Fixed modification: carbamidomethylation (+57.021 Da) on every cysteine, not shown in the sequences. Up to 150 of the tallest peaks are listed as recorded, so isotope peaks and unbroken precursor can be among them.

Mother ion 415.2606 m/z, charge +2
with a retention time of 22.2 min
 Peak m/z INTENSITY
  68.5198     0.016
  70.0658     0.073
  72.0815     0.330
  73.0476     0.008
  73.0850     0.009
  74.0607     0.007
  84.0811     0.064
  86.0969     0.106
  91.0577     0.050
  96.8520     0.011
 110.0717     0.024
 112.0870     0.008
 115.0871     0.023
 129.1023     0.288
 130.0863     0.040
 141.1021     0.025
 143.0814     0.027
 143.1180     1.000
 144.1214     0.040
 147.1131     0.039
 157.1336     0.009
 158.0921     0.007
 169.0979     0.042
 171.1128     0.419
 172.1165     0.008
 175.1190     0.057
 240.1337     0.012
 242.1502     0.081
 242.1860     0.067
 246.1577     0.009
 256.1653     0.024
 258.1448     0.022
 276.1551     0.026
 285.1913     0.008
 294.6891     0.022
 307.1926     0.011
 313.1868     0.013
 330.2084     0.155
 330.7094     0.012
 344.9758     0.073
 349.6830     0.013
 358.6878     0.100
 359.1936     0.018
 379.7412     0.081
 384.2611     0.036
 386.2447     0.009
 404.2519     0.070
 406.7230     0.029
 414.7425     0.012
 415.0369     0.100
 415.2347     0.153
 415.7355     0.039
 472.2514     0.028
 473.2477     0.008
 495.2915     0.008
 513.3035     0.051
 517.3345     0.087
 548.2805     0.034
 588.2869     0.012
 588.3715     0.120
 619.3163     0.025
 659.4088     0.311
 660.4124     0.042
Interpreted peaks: 147.1131 y1, 276.1551 y2, 404.2519 y3, 517.3345 y4, 588.3715 y5, 294.6891 y5^2+, 659.4088 y6, 330.2084 y6^2+, 379.7412 y7^2+, 171.1128 b2, 242.1502 b3, 313.1868 b4, 129.1023 y1-18, 130.0863 y1-17, 258.1448 y2-18, 143.1180 a2, 285.1913 a4, 115.0871 internal AA-28, 143.0814 internal AA, 242.1860 internal LK, 256.1653 internal AAL, 384.2611 internal AALK, 72.0815 immonium V, 84.0811 immonium K-17, 86.0969 immonium L/I, 73.0850 immonium V M+1, 144.1214 a2 M+1, 172.1165 b2 M+1, 330.7094 y6^2+ M+1, 660.4124 y6 M+1
Putative peptide: AVAALKEK [0.99]
Formula: C37H68N10O11
Theoretical neutral mass: 828.5069 Da
Precursor error: -0.3 ppm
Source protein: Isocitrate lyase (PA2634, Q9I0K4)
Residues: 10-17
Order taken from the database: none

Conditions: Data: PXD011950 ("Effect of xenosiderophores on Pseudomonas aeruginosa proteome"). Species: Pseudomonas aeruginosa PAO1. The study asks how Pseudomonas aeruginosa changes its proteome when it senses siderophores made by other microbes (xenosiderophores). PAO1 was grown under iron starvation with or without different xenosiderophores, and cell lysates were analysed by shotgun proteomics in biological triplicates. Conditions of this sample: strain: PAO1; material: cell lysate; medium: iron-starvation medium. The protease used was trypsin. Instrument = Q Exactive.